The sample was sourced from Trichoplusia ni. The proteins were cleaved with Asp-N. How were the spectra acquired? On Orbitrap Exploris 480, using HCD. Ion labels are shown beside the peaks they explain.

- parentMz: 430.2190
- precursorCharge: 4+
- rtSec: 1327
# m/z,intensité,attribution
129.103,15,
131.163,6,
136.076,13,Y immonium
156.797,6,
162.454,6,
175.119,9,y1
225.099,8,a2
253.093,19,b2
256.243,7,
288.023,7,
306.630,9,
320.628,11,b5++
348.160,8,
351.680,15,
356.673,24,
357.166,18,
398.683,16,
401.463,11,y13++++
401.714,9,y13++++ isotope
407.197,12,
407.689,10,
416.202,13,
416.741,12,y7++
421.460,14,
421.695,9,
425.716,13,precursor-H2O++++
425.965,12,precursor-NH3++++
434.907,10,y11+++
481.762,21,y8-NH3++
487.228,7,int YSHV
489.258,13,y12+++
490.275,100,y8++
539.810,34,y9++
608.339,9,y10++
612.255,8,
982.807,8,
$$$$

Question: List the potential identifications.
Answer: DHYSHVFSRSKQAR
Confidence in the match: 99%